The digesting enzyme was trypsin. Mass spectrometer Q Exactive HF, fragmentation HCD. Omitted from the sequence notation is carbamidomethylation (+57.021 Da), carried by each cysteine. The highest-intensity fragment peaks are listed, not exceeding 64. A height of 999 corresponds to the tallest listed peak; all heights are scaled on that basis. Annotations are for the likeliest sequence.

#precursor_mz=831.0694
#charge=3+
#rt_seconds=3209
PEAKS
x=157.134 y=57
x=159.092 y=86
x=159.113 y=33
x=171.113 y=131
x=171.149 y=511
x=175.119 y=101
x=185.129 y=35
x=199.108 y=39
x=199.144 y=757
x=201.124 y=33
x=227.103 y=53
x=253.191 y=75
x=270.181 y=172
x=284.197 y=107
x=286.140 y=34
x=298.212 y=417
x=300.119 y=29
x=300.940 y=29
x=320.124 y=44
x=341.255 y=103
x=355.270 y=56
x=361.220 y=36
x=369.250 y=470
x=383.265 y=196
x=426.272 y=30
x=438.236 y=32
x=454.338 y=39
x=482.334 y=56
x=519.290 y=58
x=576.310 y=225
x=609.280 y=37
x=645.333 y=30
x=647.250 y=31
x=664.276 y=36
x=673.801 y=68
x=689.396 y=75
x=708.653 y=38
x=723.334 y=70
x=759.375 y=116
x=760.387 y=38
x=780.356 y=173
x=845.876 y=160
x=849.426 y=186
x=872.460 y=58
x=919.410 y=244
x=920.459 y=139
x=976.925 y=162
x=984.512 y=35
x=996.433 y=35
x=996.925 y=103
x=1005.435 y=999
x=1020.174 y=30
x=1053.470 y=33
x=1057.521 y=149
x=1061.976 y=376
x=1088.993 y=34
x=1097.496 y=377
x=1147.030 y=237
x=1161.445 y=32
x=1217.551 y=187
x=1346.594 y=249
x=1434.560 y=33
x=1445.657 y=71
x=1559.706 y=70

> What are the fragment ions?
mz,ion
175.119,y1 +R
361.220,y3 +SV
519.290,y5 +GT
576.310,y6 +G
689.396,y7 +I
849.426,y8 +C
920.459,y9 +A
1057.521,y10 +H
1217.551,y11 +C
609.280,y11^2+
1346.594,y12 +E
673.801,y12^2+
1445.657,y13 +V
723.334,y13^2+
1559.706,y14 +N
780.356,y14^2+
845.876,y15^2+ +M
919.410,y16^2+ +F
976.925,y17^2+ +D
1005.435,y18^2+ +G
1061.976,y19^2+ +I
1097.496,y20^2+ +A
1147.030,y21^2+ +V
199.144,b2 +VV
298.212,b3 +V
369.250,b4 +A
482.334,b5 +I
996.433,y18-H2O^2+
996.925,y18-NH3^2+
1053.470,y19-NH3^2+
171.149,a2
341.255,a4
454.338,a5
157.134,internal-AI-CO
171.113,internal-VA
185.129,internal-AI
270.181,internal-VVA
284.197,internal-VAI
286.140,internal-IGD
320.124,internal-GDF
383.265,internal-VVAI

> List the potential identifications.
VVVAIGDFMNVECHACIGGTSVR
Assignment confidence: very high

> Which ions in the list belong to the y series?
y1, y3, y5, y6, y7, y8, y9, y10, y11, y12, y13, y14, y15, y16, y17, y18, y19, y20 and y21.